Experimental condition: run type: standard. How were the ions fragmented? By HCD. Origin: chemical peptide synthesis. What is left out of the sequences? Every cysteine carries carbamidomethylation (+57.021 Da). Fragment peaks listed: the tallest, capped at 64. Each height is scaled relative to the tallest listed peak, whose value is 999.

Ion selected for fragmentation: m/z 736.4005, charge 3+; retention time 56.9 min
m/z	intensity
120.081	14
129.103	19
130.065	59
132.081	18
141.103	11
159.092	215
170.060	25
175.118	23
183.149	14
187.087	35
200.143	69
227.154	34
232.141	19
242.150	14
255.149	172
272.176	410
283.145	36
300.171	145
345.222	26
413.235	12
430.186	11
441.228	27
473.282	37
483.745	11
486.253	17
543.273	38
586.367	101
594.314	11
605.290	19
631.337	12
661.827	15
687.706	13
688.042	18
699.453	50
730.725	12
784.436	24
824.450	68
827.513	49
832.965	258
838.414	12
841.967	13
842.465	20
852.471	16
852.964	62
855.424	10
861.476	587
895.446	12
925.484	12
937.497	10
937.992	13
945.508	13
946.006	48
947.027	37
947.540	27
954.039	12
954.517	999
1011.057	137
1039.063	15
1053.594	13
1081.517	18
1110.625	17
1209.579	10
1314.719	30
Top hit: WLWGPPRGFGPEQILQLGR
Conf.: high
Mods: none
Molecular formula: C105H155N29O24
Calculated monoisotopic mass: 2206.1800 Da
Intensity explained: 80%
Measured neutral mass: 2206.180 Da
Identified fragments: 120.081 [F immonium] | 159.092 [W immonium] | 175.118 [y1] | 232.141 [y2] | 242.150 [internal QI] | 272.176 [a2] | 300.171 [b2] | 345.222 [y3] | 473.282 [y4] | 486.253 [b3] | 543.273 [b4] | 586.367 [y5] | 699.453 [y6] | 730.725 [parent-17^3+] | 784.436 [y14^2+] | 824.450 [y15-17^2+] | 827.513 [y7] | 832.965 [y15^2+] | 852.471 [y16-18^2+] | 852.964 [y16-17^2+] | 861.476 [y16^2+] | 945.508 [y17-18^2+] | 946.006 [y17-17^2+] | 954.517 [y17^2+] | 1011.057 [y18^2+] | 1053.594 [y9] | 1110.625 [y10] | 1314.719 [y12]